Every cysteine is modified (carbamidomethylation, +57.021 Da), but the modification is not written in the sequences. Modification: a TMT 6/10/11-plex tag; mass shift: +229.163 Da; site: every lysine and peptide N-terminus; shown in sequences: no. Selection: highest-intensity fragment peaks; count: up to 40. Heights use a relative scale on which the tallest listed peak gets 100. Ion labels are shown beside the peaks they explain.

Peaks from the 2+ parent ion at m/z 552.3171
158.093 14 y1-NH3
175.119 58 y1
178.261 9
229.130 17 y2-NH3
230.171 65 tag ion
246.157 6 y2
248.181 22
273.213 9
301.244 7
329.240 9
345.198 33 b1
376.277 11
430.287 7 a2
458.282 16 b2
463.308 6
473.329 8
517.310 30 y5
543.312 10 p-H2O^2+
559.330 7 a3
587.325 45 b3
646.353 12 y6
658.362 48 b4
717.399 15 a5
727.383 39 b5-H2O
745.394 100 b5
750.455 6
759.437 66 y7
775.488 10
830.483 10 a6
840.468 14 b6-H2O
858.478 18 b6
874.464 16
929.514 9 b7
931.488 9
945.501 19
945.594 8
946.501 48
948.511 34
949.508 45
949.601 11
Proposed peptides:
1. DLEASIAR - near certain, 99%
Theoretical neutral mass: 1102.6185 Da
Backbone bonds with an ion: 7 of 7
Stretches of unproven order: none

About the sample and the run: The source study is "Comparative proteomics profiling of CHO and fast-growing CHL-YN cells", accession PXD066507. The sample originates from Cricetulus griseus. The proteins underwent trypsin digestion. Instrument used: Orbitrap Fusion Lumos. Fragmentation used: HCD.